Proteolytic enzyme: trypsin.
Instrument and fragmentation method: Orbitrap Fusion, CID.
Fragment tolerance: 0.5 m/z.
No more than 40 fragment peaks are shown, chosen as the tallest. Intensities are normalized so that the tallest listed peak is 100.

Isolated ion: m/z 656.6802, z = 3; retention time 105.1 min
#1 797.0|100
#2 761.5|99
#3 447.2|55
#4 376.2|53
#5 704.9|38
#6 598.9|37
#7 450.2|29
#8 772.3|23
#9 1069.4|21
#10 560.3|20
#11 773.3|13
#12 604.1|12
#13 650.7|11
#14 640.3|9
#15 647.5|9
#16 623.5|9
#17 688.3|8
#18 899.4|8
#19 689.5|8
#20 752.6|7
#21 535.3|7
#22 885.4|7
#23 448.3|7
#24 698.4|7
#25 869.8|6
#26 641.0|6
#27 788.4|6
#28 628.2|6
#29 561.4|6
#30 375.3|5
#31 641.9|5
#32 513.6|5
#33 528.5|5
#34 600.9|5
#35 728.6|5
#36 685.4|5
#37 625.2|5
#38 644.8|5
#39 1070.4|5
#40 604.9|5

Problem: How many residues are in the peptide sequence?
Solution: Its length is 15 residues.

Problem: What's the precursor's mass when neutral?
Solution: Applying (m/z − 1.00728) × 3 yields 1967.019 Da.

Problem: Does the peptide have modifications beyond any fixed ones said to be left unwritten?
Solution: Yes, this peptide carries a TMT 6/10/11-plex tag on K15.

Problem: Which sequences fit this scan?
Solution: HETEQFPAEPLELAK(+229.16) (0.99)

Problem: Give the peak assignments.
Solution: {"376.2": "y1", "447.2": "y2", "448.3": "y2 iso1", "450.2": "y6^2", "535.3": "b9^2", "560.3": "y3", "561.4": "y3 iso1", "598.9": "y9^2", "625.2": "b5", "640.3": "b11^2", "650.7": "prec-18^3", "704.9": "b12^2", "761.5": "b13^2", "772.3": "b6", "773.3": "b6 iso1", "797.0": "b14^2", "899.4": "y6", "1069.4": "b9", "1070.4": "b9 iso1"}

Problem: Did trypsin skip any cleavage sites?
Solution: The peptide contains none.

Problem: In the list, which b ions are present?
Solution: b5, b6, b9, b11, b12, b13 and b14.

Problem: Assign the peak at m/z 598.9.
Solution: Peak m/z 598.9 -> y9^2: the last 9 residues (PAEPLELAK), charge 2+.

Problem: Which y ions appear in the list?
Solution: y1, y2, y3, y6 and y9.